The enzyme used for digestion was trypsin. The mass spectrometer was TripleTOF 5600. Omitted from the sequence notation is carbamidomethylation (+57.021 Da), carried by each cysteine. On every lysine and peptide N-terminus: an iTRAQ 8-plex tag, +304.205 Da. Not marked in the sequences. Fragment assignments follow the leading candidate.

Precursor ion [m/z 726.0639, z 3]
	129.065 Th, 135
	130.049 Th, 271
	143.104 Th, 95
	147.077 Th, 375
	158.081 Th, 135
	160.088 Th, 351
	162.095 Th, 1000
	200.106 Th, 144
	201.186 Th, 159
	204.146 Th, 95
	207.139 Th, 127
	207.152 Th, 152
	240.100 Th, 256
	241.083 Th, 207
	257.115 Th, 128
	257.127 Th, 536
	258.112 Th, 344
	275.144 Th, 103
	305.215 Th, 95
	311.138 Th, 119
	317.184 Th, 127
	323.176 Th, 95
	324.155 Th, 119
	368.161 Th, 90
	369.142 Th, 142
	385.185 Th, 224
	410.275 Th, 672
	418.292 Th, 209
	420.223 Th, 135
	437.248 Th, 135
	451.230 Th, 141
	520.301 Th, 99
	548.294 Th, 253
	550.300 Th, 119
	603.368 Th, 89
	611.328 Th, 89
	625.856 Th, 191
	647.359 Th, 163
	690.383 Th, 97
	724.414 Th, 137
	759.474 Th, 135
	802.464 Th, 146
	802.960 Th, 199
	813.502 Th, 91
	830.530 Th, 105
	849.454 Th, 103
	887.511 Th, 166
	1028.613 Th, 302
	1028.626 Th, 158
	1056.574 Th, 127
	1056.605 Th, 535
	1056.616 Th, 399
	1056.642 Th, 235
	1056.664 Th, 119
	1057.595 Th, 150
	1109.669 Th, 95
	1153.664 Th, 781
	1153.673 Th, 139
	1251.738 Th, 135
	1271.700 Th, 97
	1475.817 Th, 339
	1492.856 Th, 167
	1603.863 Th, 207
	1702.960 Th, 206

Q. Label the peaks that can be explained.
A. 129.065 y1-H2O+, 130.049 y1-NH3+, 147.077 y1+, 258.112 y2-NH3+, 324.155 internal PEP, 418.292 b1+, 420.223 internal PPPQ, 451.230 internal PPQQ, 520.301 b7-NH3++, 550.300 internal PPQQV, 603.368 b3+, 625.856 b9++, 759.474 b4+, 813.502 b5-NH3+, 830.530 b5+, 887.511 b14++, 1028.613 a7+, 1056.605 b7+, 1153.664 b8+, 1475.817 b11+, 1603.863 b12+, 1702.960 b13+

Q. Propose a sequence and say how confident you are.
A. LANRAPEPPPQQVAQQQ
Assignment confidence: 0.99
Not ruled out: none

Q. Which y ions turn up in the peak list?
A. y1.

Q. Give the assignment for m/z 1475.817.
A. The ion b11+ accounts for m/z 1475.817: the first 11 residues (LANRAPEPPPQ), charge 1+.

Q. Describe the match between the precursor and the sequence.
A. theoretical_mz=726.0640; error=-0.2 ppm.